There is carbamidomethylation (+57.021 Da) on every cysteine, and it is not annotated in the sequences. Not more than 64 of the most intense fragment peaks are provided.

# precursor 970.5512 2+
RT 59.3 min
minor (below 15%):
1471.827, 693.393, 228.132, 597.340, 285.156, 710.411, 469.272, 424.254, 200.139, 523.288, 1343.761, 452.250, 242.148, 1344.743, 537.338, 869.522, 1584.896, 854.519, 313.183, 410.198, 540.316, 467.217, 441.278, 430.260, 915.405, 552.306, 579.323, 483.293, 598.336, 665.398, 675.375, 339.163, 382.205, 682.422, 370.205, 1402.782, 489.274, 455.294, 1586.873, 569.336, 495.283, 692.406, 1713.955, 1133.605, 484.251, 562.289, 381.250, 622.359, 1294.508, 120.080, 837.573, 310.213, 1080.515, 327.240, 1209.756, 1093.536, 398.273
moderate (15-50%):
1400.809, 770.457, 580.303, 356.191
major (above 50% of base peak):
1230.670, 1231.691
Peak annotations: 489.274 -> y4, 770.457 -> y7 +PAI, 869.522 -> y8 +V, 1133.605 -> y10 +YT, 1230.670 -> y11 +P, 1343.761 -> y12 +L, 1400.809 -> y13 +G, 1471.827 -> y14 +A, 1584.896 -> y15 +L, 228.132 -> b2 +NI, 285.156 -> b3 +G, 356.191 -> b4 +A, 469.272 -> b5 +L, 540.316 -> b6 +A, 597.340 -> b7 +G, 710.411 -> b8 +L, 339.163 -> b4-NH3, 452.250 -> b5-NH3, 523.288 -> b6-NH3, 579.323 -> b7-H2O, 580.303 -> b7-NH3, 692.406 -> b8-H2O, 693.393 -> b8-NH3, 200.139 -> a2, 441.278 -> a5, 569.336 -> a7, 682.422 -> a8, 242.148 -> internal IGA, 313.183 -> internal GALA, 381.250 -> internal VPAI
Ranked matches: {"NIGALAGLPYTVPAITVNR": "confident"}
Theoretical neutral mass: 1939.0891 Da; Precursor error: -0.6 ppm; Bond coverage: 11 of 18; Source protein: 3-ketoacyl-CoA thiolase (fadA, O32177); Protein's organism: Bacillus subtilis; Neutral mass: 1939.088 Da; Order taken from the database: N1-I2, Y10-T11, P13-I15, T16-R19

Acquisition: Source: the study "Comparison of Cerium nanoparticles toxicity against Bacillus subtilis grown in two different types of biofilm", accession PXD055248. The sample was prepared from Bacillus subtilis. Digestion: trypsin. Instrument for these spectra: Q Exactive.